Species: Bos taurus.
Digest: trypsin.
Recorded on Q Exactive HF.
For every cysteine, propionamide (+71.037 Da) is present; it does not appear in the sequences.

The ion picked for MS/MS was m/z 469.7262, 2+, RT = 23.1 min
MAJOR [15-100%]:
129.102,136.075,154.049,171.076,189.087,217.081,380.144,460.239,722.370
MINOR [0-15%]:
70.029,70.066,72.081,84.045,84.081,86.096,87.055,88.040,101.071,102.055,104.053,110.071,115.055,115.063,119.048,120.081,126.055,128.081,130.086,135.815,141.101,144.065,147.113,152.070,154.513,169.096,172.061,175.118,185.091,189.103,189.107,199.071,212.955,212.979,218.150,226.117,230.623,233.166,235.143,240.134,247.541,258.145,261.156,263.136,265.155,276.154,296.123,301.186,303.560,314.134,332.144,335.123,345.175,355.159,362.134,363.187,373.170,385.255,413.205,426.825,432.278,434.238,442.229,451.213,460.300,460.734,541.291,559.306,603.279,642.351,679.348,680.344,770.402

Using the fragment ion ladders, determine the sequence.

The uncharged mass of the precursor at m/z 469.7262 (2+) is 937.438 Da.

The y series is read from the C-terminus and starts from water plus a proton (19.018):
y1 147.113: +128.095 = K
y2 276.154: +129.041 = E
y3 363.187: +87.033 = S
y4 460.239: +97.052 = P
y5 559.306: +99.067 = V
y6 722.370: +163.064 = Y
Delta (MH+ - last y): 216.08 = a gap that could be D + T, or E + S

Start at 1.007 (a proton) and follow the b series from the N-terminus:
b2 217.081: +216.074 = a gap that could be D + T, or E + S
b3 380.144: +163.063 = Y

These steps get as far as [216.074 Da]YVPSEK, leaving the gaps open.

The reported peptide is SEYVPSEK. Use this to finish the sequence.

The gap of 216.074 is SE, calculated 216.075.
Total: 937.439 Da calculated, 937.438 Da from the precursor.

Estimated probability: 0.99
Ion assignments: 70.07 = Imm-P; 72.08 = Imm-V; 84.05 = Imm-E-H2O; 84.08 = Imm-K-NH3; 102.06 = Imm-E; 129.10 = y(1)-H2O; 130.09 = y(1)-NH3; 136.08 = Imm-Y; 147.11 = y(1); 185.09 = internal PS; 189.09 = a(2); 199.07 = b(2)-H2O; 217.08 = b(2); 230.62 = y(4)++; 235.14 = internal YV-CO; 258.15 = y(2)-H2O; 263.14 = internal YV; 276.15 = y(2); 296.12 = internal PSE-H2O; 314.13 = internal PSE; 345.18 = y(3)-H2O; 362.13 = b(3)-H2O; 363.19 = y(3); 380.14 = b(3); 413.21 = internal VPSE; 442.23 = y(4)-H2O; 460.24 = y(4); 541.29 = y(5)-H2O; 559.31 = y(5); 722.37 = y(6)